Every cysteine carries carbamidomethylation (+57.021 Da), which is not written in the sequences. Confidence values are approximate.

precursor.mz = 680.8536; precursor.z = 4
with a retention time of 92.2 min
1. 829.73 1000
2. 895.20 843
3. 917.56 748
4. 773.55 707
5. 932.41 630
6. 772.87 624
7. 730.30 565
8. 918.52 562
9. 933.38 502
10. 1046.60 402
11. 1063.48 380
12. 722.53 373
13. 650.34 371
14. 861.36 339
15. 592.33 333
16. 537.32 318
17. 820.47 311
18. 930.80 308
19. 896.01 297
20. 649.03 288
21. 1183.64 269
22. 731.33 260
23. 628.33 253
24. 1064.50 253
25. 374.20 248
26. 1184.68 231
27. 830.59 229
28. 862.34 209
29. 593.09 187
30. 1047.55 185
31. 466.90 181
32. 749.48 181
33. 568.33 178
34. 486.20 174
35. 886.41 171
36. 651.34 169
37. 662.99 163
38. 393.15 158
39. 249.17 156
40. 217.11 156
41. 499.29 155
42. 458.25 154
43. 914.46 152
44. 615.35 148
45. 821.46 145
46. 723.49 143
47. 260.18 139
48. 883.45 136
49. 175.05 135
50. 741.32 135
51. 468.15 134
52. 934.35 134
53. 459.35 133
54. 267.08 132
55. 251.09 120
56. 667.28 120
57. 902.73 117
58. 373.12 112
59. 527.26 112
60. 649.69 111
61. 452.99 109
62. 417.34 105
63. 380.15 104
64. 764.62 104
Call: FD[-18.0106]KIEDMAMLTFLHEPAVLYNLK
Match confidence: 70%
Could also be: FDKIE[-18.0106]DMAMLTFLHEPAVLYNLK (prob. 10%); FDKIED[-18.0106]MAMLTFLHEPAVLYNLK (prob. 5%)
The peaks do not settle the modification site.
Source protein: Myosin-7 (MYH7, P12883)
Position in protein: 84-106
Species: Homo sapiens
Precursor neutral mass: 2719.385 Da
Assignments (first sequence): y14^2+ at 829.73, y15^2+ at 895.20, y8 at 917.56, b8 at 932.41, y13^2+ at 772.87, b6 at 730.30, y8 iso1 at 918.52, y9 at 1046.60, b9 at 1063.48, y12^2+ at 722.53, y5 at 650.34, b7 at 861.36, y10^2+ at 592.33, y4 at 537.32, y7 at 820.47, y16^2+ at 930.80, y11^2+ at 649.03, y10 at 1183.64, b6 iso1 at 731.33, b9 iso1 at 1064.50, y3 at 374.20, y10 iso1 at 1184.68, b7 iso1 at 862.34, y9 iso1 at 1047.55, b8^2+ at 466.90, y6 at 749.48, b4 at 486.20, y5 iso1 at 651.34, a2 at 217.11, b8-H2O at 914.46, b5 at 615.35, y7 iso1 at 821.46, y2 at 260.18, b15^2+ at 902.73, b3 at 373.12

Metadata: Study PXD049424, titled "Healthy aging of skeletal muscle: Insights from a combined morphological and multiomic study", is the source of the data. Origin (species): Homo sapiens. Conditions of this sample: material: skeletal muscle biopsy; clinical group: healthy (no neuromuscular disorder); extract: whole tissue protein lysate, tryptic digest. Proteins were proteolysed with trypsin. Mass spectrometer Orbitrap Fusion Lumos, fragmentation HCD. Fragments were measured at unit resolution, so match them within 0.5 m/z.